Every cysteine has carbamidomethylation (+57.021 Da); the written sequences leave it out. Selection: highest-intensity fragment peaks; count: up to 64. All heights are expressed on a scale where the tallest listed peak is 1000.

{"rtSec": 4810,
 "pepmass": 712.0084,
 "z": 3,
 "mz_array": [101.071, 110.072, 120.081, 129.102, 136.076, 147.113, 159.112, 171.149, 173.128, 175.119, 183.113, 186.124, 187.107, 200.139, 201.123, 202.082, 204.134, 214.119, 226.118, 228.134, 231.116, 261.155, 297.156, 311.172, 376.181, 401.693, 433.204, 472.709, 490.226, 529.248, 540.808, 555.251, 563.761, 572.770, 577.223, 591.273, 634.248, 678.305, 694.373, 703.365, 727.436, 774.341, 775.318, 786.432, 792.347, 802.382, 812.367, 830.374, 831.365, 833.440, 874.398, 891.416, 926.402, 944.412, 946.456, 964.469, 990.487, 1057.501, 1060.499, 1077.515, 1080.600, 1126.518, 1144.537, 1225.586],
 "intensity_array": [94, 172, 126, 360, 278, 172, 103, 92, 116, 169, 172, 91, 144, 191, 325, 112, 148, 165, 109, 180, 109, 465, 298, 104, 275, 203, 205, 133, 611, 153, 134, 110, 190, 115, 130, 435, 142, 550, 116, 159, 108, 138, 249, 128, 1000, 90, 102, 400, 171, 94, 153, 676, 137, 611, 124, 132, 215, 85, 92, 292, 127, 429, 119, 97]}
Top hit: LSGDGM[+15.9949]GPVNISVVNSTGGN[+0.9840]GGK
Conf.: 98%
Calculated mass: 2133.0008 Da
Precursor mass error: +1.2 ppm
Intensity explained: 71%
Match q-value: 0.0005
Protein match: Keratin, type II cytoskeletal 7 (Krt7, Q9DCV7)
Protein positions: 397-419
Protein's organism: Mus musculus
Fragment assignments:
  129.102 y1-H2O
  147.113 y1
  173.128 a2
  183.113 b2-H2O
  186.124 y2-H2O
  187.107 y2-NH3
  200.139 NI-CO internal
  201.123 b2
  202.082 NS internal
  204.134 y2
  214.119 VN internal
  228.134 NI internal
  261.155 y3
  311.172 PVN internal
  376.181 y4
  433.204 y5
  490.226 y6
  577.223 b6
  591.273 y7
  634.248 b7
  678.305 y8
  774.341 y9-H2O
  775.318 y9-NH3
  792.347 y9
  812.367 b9-H2O
  830.374 b9
  891.416 y10
  926.402 b10-H2O
  944.412 b10
  990.487 y11
  1057.501 b11
  1060.499 y12-NH3
  1077.515 y12
  1126.518 b12-H2O
  1144.537 b12
  1225.586 b13-H2O

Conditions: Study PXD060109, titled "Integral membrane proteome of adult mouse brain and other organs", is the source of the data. Source species: Mus musculus. The proteins had been digested by trypsin.